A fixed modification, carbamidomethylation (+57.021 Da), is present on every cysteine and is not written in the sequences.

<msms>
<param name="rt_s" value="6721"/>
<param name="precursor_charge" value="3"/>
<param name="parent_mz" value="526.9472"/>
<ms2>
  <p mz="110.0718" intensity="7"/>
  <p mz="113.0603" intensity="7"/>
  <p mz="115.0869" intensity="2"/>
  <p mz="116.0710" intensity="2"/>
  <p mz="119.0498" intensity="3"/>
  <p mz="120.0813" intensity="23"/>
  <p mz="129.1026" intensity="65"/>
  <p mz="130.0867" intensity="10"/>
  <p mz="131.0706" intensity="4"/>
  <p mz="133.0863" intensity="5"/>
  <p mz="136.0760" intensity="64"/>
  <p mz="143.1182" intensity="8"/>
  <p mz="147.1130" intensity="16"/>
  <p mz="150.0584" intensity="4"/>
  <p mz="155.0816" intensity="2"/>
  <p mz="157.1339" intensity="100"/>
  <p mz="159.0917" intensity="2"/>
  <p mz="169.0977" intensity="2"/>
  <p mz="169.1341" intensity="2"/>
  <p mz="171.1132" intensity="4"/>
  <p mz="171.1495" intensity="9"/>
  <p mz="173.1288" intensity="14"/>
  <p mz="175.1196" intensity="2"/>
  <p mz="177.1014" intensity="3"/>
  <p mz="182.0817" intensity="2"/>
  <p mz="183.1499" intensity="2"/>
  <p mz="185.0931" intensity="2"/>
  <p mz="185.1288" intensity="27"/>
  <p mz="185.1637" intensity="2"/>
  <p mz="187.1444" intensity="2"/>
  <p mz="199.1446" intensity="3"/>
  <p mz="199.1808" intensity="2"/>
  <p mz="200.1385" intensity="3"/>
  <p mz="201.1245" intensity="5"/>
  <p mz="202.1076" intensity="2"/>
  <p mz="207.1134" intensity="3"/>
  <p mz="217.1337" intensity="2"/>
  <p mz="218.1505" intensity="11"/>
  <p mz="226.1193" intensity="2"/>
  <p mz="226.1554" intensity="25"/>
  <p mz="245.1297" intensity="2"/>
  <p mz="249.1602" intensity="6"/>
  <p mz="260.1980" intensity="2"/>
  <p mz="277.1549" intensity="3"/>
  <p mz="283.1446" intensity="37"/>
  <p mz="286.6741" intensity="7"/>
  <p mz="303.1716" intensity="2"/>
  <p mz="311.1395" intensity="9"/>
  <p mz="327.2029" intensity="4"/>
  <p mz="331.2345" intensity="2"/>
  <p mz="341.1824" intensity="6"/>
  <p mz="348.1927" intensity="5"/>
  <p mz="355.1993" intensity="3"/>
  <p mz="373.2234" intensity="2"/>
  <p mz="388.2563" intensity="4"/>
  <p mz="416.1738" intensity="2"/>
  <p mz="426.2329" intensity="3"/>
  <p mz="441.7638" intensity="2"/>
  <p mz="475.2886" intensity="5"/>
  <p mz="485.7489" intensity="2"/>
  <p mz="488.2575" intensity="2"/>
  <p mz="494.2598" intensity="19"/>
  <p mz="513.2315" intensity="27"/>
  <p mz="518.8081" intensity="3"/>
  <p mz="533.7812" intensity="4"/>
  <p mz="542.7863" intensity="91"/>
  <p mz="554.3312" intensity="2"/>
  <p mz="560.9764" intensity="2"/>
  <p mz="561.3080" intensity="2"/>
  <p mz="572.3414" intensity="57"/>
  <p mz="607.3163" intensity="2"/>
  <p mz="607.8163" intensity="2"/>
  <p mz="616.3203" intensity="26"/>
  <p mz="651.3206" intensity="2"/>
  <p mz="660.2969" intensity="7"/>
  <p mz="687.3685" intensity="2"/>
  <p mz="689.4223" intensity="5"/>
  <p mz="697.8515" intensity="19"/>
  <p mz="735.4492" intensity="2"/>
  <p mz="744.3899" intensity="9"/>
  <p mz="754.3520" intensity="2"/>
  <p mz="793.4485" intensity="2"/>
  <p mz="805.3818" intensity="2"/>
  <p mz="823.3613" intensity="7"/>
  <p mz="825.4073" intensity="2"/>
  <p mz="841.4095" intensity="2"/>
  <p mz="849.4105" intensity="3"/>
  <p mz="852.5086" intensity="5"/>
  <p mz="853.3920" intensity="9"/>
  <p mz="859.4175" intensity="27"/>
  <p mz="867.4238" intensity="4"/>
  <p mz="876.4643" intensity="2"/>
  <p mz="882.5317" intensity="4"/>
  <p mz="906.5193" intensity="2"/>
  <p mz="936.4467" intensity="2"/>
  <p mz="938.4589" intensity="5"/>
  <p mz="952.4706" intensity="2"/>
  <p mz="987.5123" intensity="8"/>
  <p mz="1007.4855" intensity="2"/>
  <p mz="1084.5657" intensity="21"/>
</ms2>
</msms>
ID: ALYFPKN[+0.9840]GDPSGLAK (0.99)
Formula: C73H111N17O22
Calculated monoisotopic mass: 1577.8090 Da
Matched intensity: 82%
Protein: Phosphatidate phosphatase LPIN1 (LPIN1, Q14693)
Organism: Homo sapiens
Neutral mass: 1577.820 Da
Stretches of unproven order: A1-L2
Peak annotations: y1 +K at 147.1130, y2 +A at 218.1505, y3 +L at 331.2345, y4 +G at 388.2563, y5 +S at 475.2886, y6 +P at 572.3414, y6²⁺ at 286.6741, y7 +D at 687.3685, y8 +G at 744.3899, y9 +N[+0.9840] at 859.4175, y10 +K at 987.5123, y10²⁺ at 494.2598, y11 +P at 1084.5657, y11²⁺ at 542.7863, y12²⁺ +F at 616.3203, y13²⁺ +Y at 697.8515, b2 +AL at 185.1288, b3 +Y at 348.1927, b9 at 1007.4855, y1-H2O at 129.1026, y1-NH3 at 130.0867, y2-H2O at 200.1385, y2-NH3 at 201.1245, y6-H2O at 554.3312, y9-H2O at 841.4095, y10-NH3²⁺ at 485.7489, y11-H2O²⁺ at 533.7812, y12-H2O²⁺ at 607.3163, a2 at 157.1339, int. GL-CO at 143.1182, int. GL at 171.1132, int. PS at 185.0931, int. FP-CO at 217.1337, int. PK at 226.1554, int. FP at 245.1297, int. LY-CO at 249.1602, int. LY at 277.1549, int. YF-CO at 283.1446, int. YF at 311.1395, int. PKN[+0.9840] at 341.1824, int. PSGL at 355.1993, int. FPK at 373.2234, int. PSGLA at 426.2329, int. PKN[+0.9840]GD at 513.2315, Imm-F at 120.0813, Imm-Y at 136.0760, y12-H2O²⁺ iso1 at 607.8163

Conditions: This one is from Homo sapiens. Ion dissociation was performed by HCD.